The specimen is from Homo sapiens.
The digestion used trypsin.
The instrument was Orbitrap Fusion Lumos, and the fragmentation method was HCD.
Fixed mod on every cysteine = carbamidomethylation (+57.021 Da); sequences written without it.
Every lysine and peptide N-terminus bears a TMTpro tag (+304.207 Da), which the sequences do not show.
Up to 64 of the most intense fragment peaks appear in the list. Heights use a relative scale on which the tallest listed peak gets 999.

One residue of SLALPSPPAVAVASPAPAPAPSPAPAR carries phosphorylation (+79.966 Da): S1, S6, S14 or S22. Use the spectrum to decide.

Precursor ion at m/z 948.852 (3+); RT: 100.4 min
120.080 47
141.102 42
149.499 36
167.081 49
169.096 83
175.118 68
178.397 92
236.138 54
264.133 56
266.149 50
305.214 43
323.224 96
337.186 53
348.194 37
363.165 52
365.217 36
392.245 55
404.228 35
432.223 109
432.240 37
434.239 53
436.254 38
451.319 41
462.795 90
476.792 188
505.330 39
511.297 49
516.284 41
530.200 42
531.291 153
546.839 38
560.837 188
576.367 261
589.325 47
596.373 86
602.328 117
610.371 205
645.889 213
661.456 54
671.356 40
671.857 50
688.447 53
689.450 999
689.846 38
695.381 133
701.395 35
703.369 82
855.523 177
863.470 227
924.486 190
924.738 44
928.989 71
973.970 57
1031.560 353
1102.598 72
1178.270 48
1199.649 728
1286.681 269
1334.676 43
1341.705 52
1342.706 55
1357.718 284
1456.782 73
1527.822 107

The modification must be on S6, not on S1, to fit b(1) at 392.245, b(3) at 576.367 and b(4) at 689.450. S6, not S14, is consistent with y(14) at 1286.681, y(15) at 1357.718 and y(17) at 1527.822. Ion evidence (y(11) at 1031.560, y(13) at 1199.649 and y(15) at 1357.718) fits S6, not S22. Answer: S6 (SLALPS(+79.97)PPAVAVASPAPAPAPSPAPAR).

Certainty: high, 99%
Fragment matches:
mz,ion
689.450,b(4)
1199.649,y(13)
1031.560,y(11)
1357.718,y(15)
1286.681,y(14)
576.367,b(3)
863.470,y(9)
855.523,b(6)-H3PO4
695.381,y(7)
1527.822,y(17)
169.096,internal-PA
1456.782,y(16)
1102.598,y(12)
175.118,y(1)
392.245,b(1)
661.456,a(4)
434.239,internal-PAPAP
337.186,internal-PAPA
266.149,internal-PPA
511.297,y(5)
305.214,tag ion
141.102,internal-PA-CO
530.200,internal-PS(+79.97)PPA
516.284,y(11)++
505.330,b(2)
436.254,internal-PPAVA
432.240,y(9)++
348.194,y(7)++
365.217,internal-PPAV